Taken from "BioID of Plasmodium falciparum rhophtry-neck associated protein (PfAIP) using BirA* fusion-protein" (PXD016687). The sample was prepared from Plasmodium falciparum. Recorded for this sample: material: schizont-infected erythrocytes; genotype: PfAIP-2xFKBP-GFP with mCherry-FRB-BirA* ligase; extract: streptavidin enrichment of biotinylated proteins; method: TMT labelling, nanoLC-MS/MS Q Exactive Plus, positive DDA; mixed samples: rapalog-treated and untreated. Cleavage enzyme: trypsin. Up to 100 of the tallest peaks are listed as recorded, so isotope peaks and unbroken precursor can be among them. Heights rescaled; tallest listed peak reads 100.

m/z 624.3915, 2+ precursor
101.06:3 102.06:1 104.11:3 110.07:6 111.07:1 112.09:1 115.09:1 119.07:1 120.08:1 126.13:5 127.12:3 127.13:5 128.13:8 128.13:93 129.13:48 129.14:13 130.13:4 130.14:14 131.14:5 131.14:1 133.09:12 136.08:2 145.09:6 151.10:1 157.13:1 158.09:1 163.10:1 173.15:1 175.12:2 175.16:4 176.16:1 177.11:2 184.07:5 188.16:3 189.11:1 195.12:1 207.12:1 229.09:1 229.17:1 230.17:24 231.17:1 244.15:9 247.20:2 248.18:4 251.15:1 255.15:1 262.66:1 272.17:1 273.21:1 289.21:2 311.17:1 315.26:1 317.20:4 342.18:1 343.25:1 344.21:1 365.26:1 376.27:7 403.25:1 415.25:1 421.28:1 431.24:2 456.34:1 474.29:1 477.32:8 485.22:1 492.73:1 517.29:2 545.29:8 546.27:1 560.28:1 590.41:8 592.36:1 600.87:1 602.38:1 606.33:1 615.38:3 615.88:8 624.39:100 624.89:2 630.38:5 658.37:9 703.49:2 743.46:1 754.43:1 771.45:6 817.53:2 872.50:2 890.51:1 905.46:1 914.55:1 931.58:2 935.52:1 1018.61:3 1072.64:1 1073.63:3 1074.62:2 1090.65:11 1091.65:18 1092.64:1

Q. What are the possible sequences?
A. (tmt)-SNNIITK(tmt) (prob. 0.90) / (tmt)-SNNLITK(tmt) (prob. 0.05)
Mass alone cannot separate the I and L versions.

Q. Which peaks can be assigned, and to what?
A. reporter ion (126.13) | reporter ion (127.12) | reporter ion (127.13) | reporter ion (128.13) | reporter ion (128.13) | reporter ion (129.13) | reporter ion (129.14) | reporter ion (130.13) | reporter ion (130.14) | reporter ion (131.14) | reporter ion (131.14) | whole tag (230.17) | whole tag isotope (231.17) | a1 (289.21) | b1 (317.20) | NNI internal (342.18) | y1 (376.27) | a2 (403.25) | b2 (431.24) | y2 (477.32) | a3 (517.29) | b3 (545.29) | y3 (590.41) | precursor-H2O^2+ (615.38) | precursor-NH3^2+ (615.88) | precursor^2+ (624.39) | precursor^2+ isotope (624.89) | a4 (630.38) | b4 (658.37) | y4 (703.49) | a5 (743.46) | b5-NH3 (754.43) | b5 (771.45) | y5 (817.53) | b6 (872.50) | y6-NH3 (914.55) | y6 (931.58)